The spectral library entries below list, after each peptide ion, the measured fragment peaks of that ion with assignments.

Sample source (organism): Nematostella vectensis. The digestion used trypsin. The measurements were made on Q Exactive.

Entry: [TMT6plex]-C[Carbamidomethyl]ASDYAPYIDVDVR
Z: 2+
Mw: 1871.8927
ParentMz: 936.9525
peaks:
110.0714[47]
136.0755[57] "imm. Y"
140.0468[168]
142.0860[38]
158.0920[49] "y1-NH3"
168.0650[48]
175.1187[309] "y1"
176.1593[76]
187.1074[60]
188.1592[42]
230.1698[309] "intact tag"
233.1289[40] "int(PY-CO)"
257.1605[62] "y2-NH3"
261.1225[59] "int(PY)"
266.0781[33]
274.1868[999] "y2"
307.1051[49]
325.1145[34]
362.2054[74] "a1"
376.2751[161]
390.1994[155] "b1"
461.2379[73] "b2"
488.2822[122] "y4"
489.2336[64] "int(PYID)"
491.3021[109]
515.3023[81]
548.2684[32] "b3"
663.2954[313] "b4"
798.3617[33] "a5"
806.4009[41]
826.3580[161] "b5"
869.4016[30] "a6"
897.3950[223] "b6"
976.5097[55] "y8"
1210.6051[51] "y10"
1386.6273[46]
1413.6780[33]
1484.7081[57]
1600.7186[85]
1715.7733[78]
END
Confidence in the match: 0.99

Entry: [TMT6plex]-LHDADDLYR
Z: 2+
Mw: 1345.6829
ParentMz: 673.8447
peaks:
110.0712[184] "imm. H"
125.0706[113]
133.0427[170]
136.0753[111] "imm. Y"
140.0459[110]
155.1173[274]
158.1354[106]
175.1183[309] "y1"
176.1590[170]
218.1491[987]
230.1694[999] "intact tag"
256.1433[233]
284.1382[246]
317.2011[116]
343.2528[144] "b1"
359.2116[114]
376.2744[240]
404.2278[335]
432.2277[327]
446.2429[238]
448.7177[270] "b6++"
451.2650[243] "y3"
501.2804[518]
517.2798[311]
534.3067[120]
566.2924[149] "y4"
586.3016[234]
595.3370[155] "b3"
620.3680[115]
649.3152[223]
677.3094[977]
752.3552[168] "y6"
774.3623[142]
782.4056[113]
817.4045[282]
845.3999[650]
861.5160[451]
896.4240[166] "b6"
915.5479[174]
1189.5322[273]
END
Confidence in the match: 0.90

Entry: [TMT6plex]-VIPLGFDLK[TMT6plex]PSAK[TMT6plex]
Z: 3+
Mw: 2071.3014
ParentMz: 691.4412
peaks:
110.0711[56]
120.0805[80] "imm. F"
158.1358[65]
159.0914[56]
175.1194[135]
176.1589[124]
183.1485[54] "int(IP-CO)"
188.1592[58]
211.1438[61] "int(IP)"
230.1693[999] "intact tag"
248.1803[66]
301.2425[255] "a1"
329.2372[724] "b1"
376.2748[128] "y1"
414.3249[105] "a2"
442.3210[726] "b2"
459.2386[170]
471.3484[68] "int(LK[TMT6plex])"
550.8713[54]
572.3214[143]
608.8853[92] "y7++"
631.3951[842] "y4"
815.4952[54]
831.5268[57]
944.6086[88]
957.5926[159]
971.5745[144] "b7"
988.6522[141] "y5"
1000.6011[184]
1084.6510[50] "b8"
1101.7355[649] "y6"
1413.9163[81] "a9"
1420.8530[117] "y9"
1441.9139[221] "b9"
1473.8596[188]
1533.9359[82] "y10"
1630.9865[725] "y11"
1744.0697[127] "y12"
1758.0439[62]
1915.1754[576]
END
Confidence in the match: 0.99

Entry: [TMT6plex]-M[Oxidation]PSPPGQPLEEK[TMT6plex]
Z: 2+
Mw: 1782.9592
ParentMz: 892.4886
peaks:
138.0547[26]
140.0467[162]
168.0649[41]
173.1491[39]
176.1592[40]
204.0861[25]
230.1696[351] "intact tag"
266.0781[30]
283.1386[27] "int(PGQ)"
285.2115[120]
287.1910[35]
307.1044[54]
313.2065[186]
325.1146[28]
376.2747[140] "y1"
377.2047[168] "b1"
380.1917[50] "int(PPGQ)"
442.2400[47]
455.3162[34]
469.2960[50]
483.3121[50]
497.2907[140] "b3-CH4SO"
505.3168[81] "y2"
540.3336[57]
561.2891[52] "b3"
634.3593[37] "y3"
823.4486[29]
828.5008[191]
844.4949[245] "y5"
876.4755[75] "b7-CH4SO"
940.4711[27] "b7"
1029.5774[46] "y7"
1126.6281[120] "y8"
1223.6797[579] "y9"
1407.7650[136] "y11"
1490.8016[33]
1562.8369[54]
1564.8472[73]
1701.9520[28]
1719.9637[999]
END
Confidence in the match: 0.99

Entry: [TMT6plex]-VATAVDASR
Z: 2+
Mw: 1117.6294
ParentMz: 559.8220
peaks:
112.0868[91] "imm. R-NH3"
115.0865[38]
116.0704[50]
158.0918[177] "y1-NH3"
175.1183[490] "y1"
176.1590[67]
188.1590[69]
215.1019[45] "int(VD)"
230.1693[613] "intact tag"
245.1236[158] "y2-NH3"
262.1499[46] "y2"
286.1384[33] "int(AVD)"
298.1500[38]
301.2426[254] "a1"
315.1765[75] "y3-H2O"
329.2374[308] "b1"
333.1866[999] "y3"
336.2168[37]
372.2796[30] "a2"
400.2742[178] "b2"
431.1869[51] "y4-NH3"
448.2137[43] "y4"
483.3116[28] "b3-H2O"
501.3215[165] "b3"
544.3646[31] "a4"
554.3489[35] "b4-H2O"
572.3585[341] "b4"
618.3182[57] "y6"
671.4260[144] "b5"
719.3653[94] "y7"
786.4527[619] "b6"
790.4022[316] "y8"
857.4894[96] "b7"
889.4706[124]
943.4859[90]
944.5114[33]
960.5070[316]
961.5047[741]
1074.6062[58]
1100.6224[138]
END
Confidence in the match: 0.99